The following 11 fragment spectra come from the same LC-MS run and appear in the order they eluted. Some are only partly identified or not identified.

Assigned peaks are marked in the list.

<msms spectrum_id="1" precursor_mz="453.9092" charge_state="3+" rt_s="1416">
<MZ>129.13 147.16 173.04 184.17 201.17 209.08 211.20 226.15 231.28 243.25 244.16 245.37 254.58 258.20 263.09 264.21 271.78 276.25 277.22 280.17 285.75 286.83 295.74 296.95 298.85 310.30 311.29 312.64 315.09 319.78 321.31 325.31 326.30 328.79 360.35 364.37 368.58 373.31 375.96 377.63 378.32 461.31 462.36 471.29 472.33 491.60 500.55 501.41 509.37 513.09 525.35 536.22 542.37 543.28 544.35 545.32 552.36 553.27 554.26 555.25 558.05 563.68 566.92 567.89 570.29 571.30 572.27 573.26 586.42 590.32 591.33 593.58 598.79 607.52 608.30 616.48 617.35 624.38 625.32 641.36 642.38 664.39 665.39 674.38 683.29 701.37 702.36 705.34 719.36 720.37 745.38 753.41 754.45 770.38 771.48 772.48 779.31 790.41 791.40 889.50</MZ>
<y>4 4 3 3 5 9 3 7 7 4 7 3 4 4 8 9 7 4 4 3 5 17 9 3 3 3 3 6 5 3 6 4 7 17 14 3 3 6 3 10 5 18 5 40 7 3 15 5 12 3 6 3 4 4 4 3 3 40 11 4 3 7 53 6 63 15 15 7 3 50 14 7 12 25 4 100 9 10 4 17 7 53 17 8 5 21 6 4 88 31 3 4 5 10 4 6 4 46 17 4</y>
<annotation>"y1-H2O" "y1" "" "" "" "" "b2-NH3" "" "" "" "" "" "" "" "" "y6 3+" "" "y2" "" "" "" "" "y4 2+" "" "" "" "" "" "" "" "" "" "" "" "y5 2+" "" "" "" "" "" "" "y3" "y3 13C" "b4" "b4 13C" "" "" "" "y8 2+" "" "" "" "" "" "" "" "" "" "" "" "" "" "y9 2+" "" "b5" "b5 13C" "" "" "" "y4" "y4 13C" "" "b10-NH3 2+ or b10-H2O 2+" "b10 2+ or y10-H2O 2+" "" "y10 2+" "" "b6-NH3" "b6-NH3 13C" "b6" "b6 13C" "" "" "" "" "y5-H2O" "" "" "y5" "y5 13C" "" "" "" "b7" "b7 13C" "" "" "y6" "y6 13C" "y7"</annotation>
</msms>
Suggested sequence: KVDQVAEEK[Carbamidomethyl]EK 75%

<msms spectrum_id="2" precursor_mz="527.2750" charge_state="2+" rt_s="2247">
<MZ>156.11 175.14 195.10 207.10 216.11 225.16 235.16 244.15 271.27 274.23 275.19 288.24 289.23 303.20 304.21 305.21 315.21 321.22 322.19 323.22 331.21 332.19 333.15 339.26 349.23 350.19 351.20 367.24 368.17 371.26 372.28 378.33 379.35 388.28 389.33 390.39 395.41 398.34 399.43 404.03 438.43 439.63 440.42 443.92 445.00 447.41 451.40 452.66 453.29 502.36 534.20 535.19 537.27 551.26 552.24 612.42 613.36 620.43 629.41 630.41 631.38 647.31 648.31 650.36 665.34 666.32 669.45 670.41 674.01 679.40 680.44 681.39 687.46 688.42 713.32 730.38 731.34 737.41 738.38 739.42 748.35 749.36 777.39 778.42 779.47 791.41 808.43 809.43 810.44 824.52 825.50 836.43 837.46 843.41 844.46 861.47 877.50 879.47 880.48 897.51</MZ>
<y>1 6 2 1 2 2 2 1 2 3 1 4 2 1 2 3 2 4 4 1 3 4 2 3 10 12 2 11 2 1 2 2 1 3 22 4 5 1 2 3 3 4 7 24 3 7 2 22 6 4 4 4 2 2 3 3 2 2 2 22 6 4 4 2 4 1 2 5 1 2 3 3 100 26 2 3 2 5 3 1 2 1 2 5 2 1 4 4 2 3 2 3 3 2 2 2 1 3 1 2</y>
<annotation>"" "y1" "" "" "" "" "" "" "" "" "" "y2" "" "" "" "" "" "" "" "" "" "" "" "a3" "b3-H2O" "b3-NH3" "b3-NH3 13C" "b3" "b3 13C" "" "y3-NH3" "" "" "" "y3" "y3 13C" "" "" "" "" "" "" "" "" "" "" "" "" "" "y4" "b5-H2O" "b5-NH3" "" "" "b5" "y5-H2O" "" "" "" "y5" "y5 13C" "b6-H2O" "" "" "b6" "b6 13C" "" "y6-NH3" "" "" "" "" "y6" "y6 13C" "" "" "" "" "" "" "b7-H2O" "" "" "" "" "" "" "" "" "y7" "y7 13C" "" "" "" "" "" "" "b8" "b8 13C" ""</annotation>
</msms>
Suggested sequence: N[Deamidated]NHGQITIR 45%; else NN[Deamidated]HGQITIR 45%
These differ only in where the modification sits.

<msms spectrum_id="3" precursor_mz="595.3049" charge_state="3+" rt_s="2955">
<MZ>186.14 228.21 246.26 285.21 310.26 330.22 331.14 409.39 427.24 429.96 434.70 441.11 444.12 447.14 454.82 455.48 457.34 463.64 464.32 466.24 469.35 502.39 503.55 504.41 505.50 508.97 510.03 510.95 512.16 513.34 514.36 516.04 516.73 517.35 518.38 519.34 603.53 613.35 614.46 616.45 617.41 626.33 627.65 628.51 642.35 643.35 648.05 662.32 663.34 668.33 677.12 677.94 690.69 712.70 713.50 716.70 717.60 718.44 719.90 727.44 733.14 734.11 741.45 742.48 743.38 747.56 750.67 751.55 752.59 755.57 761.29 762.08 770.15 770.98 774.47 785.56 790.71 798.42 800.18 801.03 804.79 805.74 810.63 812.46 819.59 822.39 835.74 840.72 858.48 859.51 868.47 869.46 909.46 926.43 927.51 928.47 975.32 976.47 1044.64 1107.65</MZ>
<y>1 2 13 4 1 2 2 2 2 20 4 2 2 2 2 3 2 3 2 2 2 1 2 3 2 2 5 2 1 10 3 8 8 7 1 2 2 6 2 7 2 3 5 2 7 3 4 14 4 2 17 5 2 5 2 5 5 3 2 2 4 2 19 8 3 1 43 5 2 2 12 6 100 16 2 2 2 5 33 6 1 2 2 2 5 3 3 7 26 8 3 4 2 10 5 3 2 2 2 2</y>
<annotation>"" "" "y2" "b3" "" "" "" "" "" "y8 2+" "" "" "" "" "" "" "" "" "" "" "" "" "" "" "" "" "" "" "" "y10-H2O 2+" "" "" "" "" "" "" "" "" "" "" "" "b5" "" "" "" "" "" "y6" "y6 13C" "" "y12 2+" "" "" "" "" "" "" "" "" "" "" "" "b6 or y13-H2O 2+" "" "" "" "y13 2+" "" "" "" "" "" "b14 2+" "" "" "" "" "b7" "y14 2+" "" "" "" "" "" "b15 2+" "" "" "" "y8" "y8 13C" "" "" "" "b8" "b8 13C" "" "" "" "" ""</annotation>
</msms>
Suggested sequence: NAVFH[Carbamidomethyl]DGKPVTAEDVK 60%; else NAVFHDGK[Carbamidomethyl]PVTAEDVK 10%
These differ only in where the modification sits.

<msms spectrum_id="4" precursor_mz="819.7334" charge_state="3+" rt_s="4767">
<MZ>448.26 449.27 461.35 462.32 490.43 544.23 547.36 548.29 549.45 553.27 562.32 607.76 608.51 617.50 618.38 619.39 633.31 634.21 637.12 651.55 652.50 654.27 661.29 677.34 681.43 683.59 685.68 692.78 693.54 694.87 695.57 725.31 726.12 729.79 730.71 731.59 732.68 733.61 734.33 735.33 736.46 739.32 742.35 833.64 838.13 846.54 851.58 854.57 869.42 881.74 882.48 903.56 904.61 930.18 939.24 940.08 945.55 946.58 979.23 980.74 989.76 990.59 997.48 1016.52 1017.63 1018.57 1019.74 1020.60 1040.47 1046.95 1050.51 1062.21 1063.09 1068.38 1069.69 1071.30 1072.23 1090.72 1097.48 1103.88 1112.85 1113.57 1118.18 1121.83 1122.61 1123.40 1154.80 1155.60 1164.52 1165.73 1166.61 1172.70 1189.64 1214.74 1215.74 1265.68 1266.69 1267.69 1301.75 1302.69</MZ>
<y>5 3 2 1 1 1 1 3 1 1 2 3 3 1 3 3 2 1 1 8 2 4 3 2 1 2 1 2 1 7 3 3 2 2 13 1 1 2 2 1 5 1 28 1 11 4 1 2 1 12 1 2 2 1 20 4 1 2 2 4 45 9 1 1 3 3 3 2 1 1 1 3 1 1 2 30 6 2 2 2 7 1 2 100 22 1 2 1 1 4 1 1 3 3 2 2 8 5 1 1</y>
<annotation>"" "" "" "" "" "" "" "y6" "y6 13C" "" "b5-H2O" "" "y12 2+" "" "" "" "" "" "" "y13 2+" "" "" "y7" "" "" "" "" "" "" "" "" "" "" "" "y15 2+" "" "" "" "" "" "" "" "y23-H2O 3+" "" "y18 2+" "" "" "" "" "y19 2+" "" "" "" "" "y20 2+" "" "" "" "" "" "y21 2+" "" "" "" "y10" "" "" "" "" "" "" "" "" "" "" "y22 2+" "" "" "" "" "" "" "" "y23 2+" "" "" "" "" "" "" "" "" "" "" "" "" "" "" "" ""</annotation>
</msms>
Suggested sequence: TITYTDSSGAASSPTAVK[Carboxymethyl]LGGDDGK 40%

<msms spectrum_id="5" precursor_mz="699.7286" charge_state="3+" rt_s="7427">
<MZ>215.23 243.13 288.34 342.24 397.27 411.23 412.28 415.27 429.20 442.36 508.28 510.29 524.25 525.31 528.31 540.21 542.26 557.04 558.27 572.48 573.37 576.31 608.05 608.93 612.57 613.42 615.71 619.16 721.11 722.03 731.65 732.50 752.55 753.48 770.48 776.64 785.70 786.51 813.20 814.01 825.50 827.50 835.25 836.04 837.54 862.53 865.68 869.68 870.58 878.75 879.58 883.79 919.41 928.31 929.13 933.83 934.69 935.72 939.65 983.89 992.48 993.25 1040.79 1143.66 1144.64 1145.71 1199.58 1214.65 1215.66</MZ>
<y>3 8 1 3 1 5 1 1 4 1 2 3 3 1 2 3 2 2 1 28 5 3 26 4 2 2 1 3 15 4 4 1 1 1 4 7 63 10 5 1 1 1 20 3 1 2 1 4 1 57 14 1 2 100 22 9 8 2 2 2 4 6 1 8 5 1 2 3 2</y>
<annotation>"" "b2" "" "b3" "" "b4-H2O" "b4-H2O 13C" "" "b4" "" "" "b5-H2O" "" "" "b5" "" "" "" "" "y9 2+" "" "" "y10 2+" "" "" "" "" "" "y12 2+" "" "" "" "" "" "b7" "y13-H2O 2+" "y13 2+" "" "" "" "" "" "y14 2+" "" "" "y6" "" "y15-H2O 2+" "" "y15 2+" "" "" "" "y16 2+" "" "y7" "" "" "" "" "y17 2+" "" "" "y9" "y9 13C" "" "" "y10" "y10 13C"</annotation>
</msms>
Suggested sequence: IEVSVELIAPIAMEK[Carbamidomethyl]ELR 65%; else IEVSVELIAPIAME[Carbamidomethyl]KELR 5%
These differ only in where the modification sits.

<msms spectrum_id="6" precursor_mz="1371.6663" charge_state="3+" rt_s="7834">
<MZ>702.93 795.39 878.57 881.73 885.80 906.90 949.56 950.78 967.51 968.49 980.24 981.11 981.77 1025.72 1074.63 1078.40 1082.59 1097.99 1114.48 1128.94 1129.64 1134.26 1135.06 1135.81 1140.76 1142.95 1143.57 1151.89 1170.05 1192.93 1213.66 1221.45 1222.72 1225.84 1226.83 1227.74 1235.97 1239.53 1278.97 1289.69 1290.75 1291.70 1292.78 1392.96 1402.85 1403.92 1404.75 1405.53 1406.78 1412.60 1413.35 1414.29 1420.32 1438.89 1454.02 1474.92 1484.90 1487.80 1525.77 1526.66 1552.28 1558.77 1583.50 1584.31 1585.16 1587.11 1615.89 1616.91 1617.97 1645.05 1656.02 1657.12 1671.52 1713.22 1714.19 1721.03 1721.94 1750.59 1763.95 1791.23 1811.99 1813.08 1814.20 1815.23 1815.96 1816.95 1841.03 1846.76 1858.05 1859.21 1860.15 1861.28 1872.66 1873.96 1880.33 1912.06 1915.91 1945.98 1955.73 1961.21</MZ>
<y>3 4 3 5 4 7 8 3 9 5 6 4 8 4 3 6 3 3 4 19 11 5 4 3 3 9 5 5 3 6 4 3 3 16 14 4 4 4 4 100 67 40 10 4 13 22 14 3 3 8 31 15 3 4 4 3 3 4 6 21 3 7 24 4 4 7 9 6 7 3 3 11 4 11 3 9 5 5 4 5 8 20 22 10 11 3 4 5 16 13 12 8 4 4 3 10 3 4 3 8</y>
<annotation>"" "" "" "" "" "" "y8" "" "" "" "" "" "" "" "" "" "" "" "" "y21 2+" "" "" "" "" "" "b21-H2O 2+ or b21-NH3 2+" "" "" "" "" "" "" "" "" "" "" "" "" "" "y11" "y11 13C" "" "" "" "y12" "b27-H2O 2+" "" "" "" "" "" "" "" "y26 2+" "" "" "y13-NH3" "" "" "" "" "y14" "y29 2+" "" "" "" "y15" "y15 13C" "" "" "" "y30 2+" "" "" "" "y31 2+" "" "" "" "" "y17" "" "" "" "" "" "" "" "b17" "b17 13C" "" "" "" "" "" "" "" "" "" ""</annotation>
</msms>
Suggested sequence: GTLTNGEQFDSSYDRGQ[Deamidated]PAEFPVGGVIPGWTEALQLM[Oxidation]K 70%

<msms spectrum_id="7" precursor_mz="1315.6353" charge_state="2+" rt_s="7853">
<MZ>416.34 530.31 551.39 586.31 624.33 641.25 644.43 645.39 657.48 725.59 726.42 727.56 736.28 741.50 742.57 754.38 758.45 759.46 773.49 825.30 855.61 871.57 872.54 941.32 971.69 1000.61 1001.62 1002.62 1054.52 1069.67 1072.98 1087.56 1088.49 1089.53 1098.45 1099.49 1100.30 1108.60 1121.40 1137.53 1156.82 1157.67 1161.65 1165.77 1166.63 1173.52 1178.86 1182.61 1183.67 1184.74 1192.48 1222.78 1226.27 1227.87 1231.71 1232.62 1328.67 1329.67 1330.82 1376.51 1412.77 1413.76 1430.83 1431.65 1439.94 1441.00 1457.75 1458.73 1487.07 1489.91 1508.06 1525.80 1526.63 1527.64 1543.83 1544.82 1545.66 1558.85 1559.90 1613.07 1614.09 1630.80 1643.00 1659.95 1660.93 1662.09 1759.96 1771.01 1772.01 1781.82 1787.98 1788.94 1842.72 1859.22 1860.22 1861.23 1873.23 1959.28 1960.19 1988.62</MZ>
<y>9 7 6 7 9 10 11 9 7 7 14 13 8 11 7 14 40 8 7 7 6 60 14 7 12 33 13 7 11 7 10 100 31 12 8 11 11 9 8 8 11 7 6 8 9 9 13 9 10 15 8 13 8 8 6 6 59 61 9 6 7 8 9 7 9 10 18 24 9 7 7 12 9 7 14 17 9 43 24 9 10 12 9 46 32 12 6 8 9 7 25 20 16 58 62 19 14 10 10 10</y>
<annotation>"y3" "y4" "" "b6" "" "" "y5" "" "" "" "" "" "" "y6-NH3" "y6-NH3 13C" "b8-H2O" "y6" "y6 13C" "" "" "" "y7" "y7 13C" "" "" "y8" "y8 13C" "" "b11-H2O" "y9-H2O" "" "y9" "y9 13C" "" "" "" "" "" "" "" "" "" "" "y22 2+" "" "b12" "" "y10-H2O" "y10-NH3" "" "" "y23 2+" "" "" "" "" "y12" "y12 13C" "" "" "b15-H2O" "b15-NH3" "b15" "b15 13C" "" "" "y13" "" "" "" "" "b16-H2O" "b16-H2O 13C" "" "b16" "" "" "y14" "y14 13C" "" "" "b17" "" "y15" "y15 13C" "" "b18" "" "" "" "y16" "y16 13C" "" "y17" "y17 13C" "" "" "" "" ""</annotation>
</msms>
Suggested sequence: N[Deamidated]ANDGISVAQTTEGALSEINNNLQR 65%; else NAN[Deamidated]DGISVAQTTEGALSEINNNLQR 20%; else NANDGISVAQ[Deamidated]TTEGALSEINNNLQR 5%
These differ only in where the modification sits.

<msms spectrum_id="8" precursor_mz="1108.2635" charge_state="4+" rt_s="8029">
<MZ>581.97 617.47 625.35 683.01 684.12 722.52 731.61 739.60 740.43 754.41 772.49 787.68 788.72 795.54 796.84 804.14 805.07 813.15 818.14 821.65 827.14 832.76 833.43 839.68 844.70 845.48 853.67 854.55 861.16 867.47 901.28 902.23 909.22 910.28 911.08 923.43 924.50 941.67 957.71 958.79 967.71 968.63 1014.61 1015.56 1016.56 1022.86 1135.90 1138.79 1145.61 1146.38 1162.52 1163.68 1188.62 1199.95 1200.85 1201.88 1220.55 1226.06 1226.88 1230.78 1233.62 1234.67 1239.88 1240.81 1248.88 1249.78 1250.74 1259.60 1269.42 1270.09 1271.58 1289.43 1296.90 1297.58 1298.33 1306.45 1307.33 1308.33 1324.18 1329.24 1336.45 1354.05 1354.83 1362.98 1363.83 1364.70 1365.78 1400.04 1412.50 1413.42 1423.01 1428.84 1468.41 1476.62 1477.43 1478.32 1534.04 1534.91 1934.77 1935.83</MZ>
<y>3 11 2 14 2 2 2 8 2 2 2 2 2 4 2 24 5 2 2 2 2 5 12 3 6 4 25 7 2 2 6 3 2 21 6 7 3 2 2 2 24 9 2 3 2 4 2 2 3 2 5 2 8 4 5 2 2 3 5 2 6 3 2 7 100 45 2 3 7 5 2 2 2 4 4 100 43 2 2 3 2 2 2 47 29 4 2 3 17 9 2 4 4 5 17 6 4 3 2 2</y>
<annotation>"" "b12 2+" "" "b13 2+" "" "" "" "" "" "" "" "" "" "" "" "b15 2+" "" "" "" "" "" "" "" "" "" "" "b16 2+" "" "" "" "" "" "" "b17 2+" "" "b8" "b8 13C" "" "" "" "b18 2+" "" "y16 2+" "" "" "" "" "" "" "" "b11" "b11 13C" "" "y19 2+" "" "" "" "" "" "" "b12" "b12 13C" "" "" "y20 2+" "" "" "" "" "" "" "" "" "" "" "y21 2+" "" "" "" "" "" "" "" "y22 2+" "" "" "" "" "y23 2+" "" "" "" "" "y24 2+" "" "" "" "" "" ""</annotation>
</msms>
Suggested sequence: M[Oxidation]ANDFRGDPAAAMLEVLDPEQNNNFQDHYLELEYDLSK via the M+1 peak 45%; else M[Oxidation]ANDFRGDPAAAMLEVLDPEQN[Deamidated]NNFQDHYLELEYDLSK 15%; else M[Oxidation]AN[Deamidated]DFRGDPAAAMLEVLDPEQNNNFQDHYLELEYDLSK 5%; else M[Oxidation]ANDFRGDPAAAMLEVLDPEQNN[Deamidated]NFQDHYLELEYDLSK 5%

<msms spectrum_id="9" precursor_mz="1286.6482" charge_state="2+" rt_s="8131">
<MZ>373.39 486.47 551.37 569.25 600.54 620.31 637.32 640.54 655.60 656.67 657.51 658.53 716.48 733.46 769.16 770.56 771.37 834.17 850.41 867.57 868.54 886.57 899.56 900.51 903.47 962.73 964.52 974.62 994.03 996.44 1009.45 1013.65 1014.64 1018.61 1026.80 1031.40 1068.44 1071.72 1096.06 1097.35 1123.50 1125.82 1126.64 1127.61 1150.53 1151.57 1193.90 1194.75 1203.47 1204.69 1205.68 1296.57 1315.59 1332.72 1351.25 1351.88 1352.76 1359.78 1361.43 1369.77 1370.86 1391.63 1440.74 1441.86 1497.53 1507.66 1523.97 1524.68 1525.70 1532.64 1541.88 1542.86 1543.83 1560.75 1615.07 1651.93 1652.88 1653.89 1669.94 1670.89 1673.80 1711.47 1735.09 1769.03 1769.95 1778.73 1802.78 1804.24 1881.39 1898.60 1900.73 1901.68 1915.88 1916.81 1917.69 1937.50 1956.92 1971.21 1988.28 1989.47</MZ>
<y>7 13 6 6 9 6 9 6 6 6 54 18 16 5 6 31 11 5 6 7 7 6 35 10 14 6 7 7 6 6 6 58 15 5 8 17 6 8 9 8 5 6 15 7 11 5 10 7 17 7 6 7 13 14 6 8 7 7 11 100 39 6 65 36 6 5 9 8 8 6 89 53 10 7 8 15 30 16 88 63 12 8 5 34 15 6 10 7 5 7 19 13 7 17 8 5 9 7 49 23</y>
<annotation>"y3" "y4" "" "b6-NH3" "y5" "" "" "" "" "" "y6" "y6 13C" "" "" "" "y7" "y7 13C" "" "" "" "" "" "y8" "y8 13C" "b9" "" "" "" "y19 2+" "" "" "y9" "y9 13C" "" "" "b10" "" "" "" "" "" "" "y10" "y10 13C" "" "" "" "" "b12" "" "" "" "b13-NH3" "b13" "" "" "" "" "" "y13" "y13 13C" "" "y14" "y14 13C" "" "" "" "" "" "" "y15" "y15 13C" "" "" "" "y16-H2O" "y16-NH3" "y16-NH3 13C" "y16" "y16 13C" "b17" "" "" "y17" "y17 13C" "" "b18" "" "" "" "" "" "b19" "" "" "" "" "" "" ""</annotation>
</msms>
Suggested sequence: NAN[Deamidated]DGISMVQTAEGGLNEIGNIVVR 70%; else N[Deamidated]ANDGISMVQTAEGGLNEIGNIVVR 25%
These differ only in where the modification sits.

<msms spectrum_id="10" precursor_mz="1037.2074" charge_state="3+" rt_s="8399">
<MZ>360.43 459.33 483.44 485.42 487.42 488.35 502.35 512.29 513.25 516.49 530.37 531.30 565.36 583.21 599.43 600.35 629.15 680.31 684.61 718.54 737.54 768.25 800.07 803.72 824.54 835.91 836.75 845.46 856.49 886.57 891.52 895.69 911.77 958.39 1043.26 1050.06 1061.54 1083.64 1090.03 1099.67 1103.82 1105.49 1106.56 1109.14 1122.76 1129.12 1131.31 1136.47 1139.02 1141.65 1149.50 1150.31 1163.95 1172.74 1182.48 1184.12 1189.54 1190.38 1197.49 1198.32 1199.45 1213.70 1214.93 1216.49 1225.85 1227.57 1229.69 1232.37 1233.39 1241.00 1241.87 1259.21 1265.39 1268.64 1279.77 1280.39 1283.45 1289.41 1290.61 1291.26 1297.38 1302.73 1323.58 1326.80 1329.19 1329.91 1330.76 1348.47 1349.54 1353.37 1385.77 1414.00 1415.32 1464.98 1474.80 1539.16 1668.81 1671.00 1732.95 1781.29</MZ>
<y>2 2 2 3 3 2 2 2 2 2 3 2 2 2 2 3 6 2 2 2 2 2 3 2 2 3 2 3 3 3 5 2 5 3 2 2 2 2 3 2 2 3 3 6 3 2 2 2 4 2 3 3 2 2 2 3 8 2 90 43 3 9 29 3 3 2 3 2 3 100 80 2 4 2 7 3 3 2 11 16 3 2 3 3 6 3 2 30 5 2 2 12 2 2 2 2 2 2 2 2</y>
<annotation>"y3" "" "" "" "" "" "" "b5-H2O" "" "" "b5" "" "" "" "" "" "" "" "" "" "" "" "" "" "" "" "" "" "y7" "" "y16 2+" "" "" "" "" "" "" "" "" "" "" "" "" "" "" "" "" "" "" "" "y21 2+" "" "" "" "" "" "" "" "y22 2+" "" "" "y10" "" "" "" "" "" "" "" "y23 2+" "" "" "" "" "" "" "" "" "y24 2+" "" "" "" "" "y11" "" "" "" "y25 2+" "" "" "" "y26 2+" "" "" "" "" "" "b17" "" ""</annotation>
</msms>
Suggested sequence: VALMDVSPSQ[Deamidated]LVSIAASLIPFLEHDDANR 65%

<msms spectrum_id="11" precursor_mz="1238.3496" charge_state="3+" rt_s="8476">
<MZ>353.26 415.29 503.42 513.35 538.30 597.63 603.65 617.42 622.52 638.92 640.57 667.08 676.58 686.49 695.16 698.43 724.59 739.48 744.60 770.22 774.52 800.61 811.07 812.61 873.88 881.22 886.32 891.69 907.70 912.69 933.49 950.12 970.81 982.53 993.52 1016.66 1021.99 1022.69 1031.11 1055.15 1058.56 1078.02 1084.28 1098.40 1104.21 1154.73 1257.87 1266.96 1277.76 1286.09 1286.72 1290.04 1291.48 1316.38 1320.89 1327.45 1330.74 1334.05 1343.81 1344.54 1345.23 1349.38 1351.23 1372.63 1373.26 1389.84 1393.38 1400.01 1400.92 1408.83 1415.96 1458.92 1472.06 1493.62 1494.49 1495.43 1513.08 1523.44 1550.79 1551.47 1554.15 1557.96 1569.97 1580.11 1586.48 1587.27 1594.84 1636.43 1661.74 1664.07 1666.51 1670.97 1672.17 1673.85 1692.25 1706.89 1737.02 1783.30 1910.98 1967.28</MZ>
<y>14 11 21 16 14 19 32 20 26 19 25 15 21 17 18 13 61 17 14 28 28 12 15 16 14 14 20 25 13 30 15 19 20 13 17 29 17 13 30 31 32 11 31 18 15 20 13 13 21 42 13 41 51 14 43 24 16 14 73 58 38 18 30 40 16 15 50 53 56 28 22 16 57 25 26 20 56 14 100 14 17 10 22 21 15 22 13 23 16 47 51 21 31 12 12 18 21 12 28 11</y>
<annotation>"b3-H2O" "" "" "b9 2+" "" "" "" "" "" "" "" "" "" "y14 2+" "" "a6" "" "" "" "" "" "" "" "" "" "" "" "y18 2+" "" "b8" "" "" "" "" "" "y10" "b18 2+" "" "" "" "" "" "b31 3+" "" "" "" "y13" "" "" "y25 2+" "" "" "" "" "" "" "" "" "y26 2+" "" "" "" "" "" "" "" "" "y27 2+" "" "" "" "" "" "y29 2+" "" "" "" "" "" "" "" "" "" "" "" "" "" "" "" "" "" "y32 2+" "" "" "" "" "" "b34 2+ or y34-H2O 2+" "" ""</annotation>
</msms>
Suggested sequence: KIEEIISVIDDIAFQTNLLALNAAVEAARAGEQGK via the M+2 peak 65%; else KIEEIISVIDDIAFQTNLLALN[Deamidated]AAVEAARAGEQGK via the M+1 peak 10%
The 1 Da shift has two readings: isotope or deamidation.

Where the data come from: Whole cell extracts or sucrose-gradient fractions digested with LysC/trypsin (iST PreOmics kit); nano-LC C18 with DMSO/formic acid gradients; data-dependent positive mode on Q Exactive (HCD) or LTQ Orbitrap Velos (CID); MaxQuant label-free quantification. The sample: organism: Bdellovibrio bacteriovorus; material: cells; extract: sucrose gradient top fraction (soluble cytosolic proteins); method: LTQ Orbitrap Velos, CID, 120 min stepped gradient. The peptides result from digestion with trypsin. The peptide ions were fragmented by CID. Expect fragment mass errors of up to 0.5 m/z.